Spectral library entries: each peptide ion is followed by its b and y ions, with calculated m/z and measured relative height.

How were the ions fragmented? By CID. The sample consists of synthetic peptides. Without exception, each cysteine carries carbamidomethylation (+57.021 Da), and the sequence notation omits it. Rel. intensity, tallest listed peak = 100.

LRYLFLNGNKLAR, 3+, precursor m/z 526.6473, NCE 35
-----
175.119 / 18 y1
246.156 / 18 y2
270.192 / 6 b2
301.193 / 6 y5^2+
329.703 / 18 y6^2+
347.208 / 12 b5^2+
359.240 / 59 y3
386.725 / 24 y7^2+
403.750 / 12 b6^2+
433.256 / 12 b3
443.267 / 12 y8^2+
460.771 / 6 b7^2+
487.335 / 41 y4
489.282 / 18 b8^2+
516.801 / 47 y9^2+
546.340 / 35 b4
573.343 / 6 y10^2+
601.378 / 29 y5
654.875 / 18 y11^2+
658.399 / 59 y6
666.893 / 35 b11^2+
693.408 / 100 b5
702.411 / 18 b12^2+
732.925 / 18 y12^2+
772.442 / 53 y7
806.492 / 53 b6
920.535 / 18 b7
977.557 / 6 b8
1091.600 / 6 b9
-----

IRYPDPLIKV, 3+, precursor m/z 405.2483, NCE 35
-----
246.181 / 2 y2
270.192 / 4 b2
285.205 / 100 y5^2+
323.171 / 78 b5^2+
359.265 / 17 y3
371.698 / 12 b6^2+
391.245 / 2 y7^2+
428.240 / 15 b7^2+
433.256 / 4 b3
472.349 / 9 y4
484.782 / 1 b8^2+
548.829 / 1 b9^2+
550.827 / 1 y9^2+
569.402 / 49 y5
645.336 / 35 b5
742.388 / 3 b6
-----

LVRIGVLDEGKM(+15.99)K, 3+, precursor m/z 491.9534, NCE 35
-----
147.113 / 4 y1
185.134 / 9 b3^2+
213.160 / 5 b2
240.136 / 9 y4^2+
270.187 / 4 b5^2+
294.148 / 7 y2
304.657 / 14 y5^2+
319.721 / 5 b6^2+
362.171 / 42 y6^2+
369.261 / 11 b3
376.263 / 4 b7^2+
418.713 / 40 y7^2+
422.243 / 5 y3
433.777 / 14 b8^2+
468.247 / 7 y8^2+
479.265 / 30 y4
482.345 / 32 b4
498.298 / 4 b9^2+
539.366 / 18 b5
553.300 / 7 y10^2+
590.856 / 5 b11^2+
608.307 / 28 y5
631.350 / 21 y11^2+
638.435 / 100 b6
664.374 / 23 b12^2+
680.884 / 28 y12^2+
723.334 / 51 y6
751.519 / 23 b7
836.418 / 11 y7
866.546 / 33 b8
995.588 / 5 b9
1180.705 / 2 b11
-----

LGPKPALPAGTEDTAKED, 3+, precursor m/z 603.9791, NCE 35
-----
263.087 / 8 y2
282.679 / 1 b6^2+
339.221 / 2 b7^2+
387.747 / 9 b8^2+
391.182 / 12 y3
396.261 / 1 b4
404.172 / 2 y7^2+
423.266 / 10 b9^2+
451.777 / 5 b10^2+
454.696 / 3 y8^2+
462.219 / 6 y4
483.207 / 6 y9^2+
493.313 / 5 b5
502.300 / 10 b11^2+
563.267 / 7 y5
564.350 / 12 b6
566.822 / 12 b12^2+
567.251 / 38 y11^2+
624.335 / 5 b13^2+
674.859 / 12 b14^2+
677.434 / 39 b7
678.294 / 31 y6
707.838 / 2 y14^2+
710.378 / 23 b15^2+
774.487 / 100 b8
807.337 / 7 y7
820.412 / 1 y16^2+
838.946 / 68 b17^2+
845.524 / 10 b9
902.546 / 3 b10
908.384 / 3 y8
965.406 / 4 y9
-----

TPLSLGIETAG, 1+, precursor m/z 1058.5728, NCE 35
-----
512.308 / 6 b5
569.329 / 8 b6
660.356 / 10 y7
682.413 / 25 b7
747.388 / 11 y8
811.456 / 52 b8
860.472 / 6 y9
912.504 / 44 b9
957.525 / 4 y10
983.541 / 100 b10
-----

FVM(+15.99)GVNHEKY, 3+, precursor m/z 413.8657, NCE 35
-----
182.081 / 3 y1
220.113 / 4 y3^2+
247.144 / 16 b2
310.176 / 3 y2
345.664 / 3 y5^2+
394.180 / 7 b3
395.198 / 6 y6^2+
401.189 / 3 b7^2+
423.709 / 15 y7^2+
439.219 / 2 y3
465.711 / 18 b8^2+
497.227 / 100 y8^2+
529.758 / 3 b9^2+
546.761 / 21 y9^2+
550.269 / 21 b5
576.278 / 2 y4
690.321 / 2 y5
-----